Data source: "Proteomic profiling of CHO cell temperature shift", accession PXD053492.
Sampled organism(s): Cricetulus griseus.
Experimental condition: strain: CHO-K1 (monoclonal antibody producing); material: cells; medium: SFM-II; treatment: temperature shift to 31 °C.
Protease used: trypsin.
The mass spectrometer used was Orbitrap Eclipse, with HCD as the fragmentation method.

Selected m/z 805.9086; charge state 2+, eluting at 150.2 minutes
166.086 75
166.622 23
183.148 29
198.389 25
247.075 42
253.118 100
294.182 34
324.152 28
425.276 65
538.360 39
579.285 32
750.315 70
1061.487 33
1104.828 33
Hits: {"MDADGFLPITLIASF": 0.90}
Calculated monoisotopic mass: 1609.8062 Da | Measured neutral mass: 1609.803 Da | Residues whose order the peaks leave open: M1-D2, A3-L7, P8-T10
Ion assignments:
166.086 75 [y1]
166.622 23 [unassigned]
183.148 29 [unassigned]
198.389 25 [unassigned]
247.075 42 [b2]
253.118 100 [y2]
294.182 34 [unassigned]
324.152 28 [y3]
425.276 65 [int. LPIT]
538.360 39 [int. PITLI]
579.285 32 [unassigned]
750.315 70 [b7]
1061.487 33 [b10]
1104.828 33 [unassigned]